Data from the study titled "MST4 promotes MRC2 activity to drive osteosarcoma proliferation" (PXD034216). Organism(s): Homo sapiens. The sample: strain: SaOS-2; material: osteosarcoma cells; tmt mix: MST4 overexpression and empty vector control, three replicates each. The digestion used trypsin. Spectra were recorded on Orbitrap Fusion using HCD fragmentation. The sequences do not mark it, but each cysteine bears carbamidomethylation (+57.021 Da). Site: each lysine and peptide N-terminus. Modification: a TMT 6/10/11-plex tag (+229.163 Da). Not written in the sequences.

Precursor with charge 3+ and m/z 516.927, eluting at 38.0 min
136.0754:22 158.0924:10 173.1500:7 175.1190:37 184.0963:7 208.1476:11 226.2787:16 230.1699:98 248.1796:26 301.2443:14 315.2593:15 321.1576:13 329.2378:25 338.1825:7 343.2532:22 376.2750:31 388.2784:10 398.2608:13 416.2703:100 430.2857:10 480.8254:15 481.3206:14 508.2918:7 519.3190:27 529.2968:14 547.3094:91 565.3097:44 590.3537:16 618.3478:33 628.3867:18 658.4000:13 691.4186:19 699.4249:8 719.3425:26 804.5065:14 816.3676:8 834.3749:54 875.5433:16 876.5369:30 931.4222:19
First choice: VSMAPDGN[Ammonia-loss]GGLYR (0.75); or another sequence or form (0.25)
Precursor neutral mass: 1547.759 Da
Peak identities: 416.2703 is b2, 230.1699 is intact tag, 547.3094 is b3, 834.3749 is y8, 565.3097 is y5, 175.1190 is y1, 618.3478 is b4, 519.3190 is a3, 719.3425 is y7, 329.2378 is b1, 136.0754 is immonium Y, 931.4222 is y9, 590.3537 is a4, 529.2968 is b3-H2O, 301.2443 is a1, 398.2608 is b2-H2O, 321.1576 is y2-NH3, 158.0924 is y1-NH3, 388.2784 is a2, 816.3676 is y8-H2O, 338.1825 is y2, 508.2918 is y4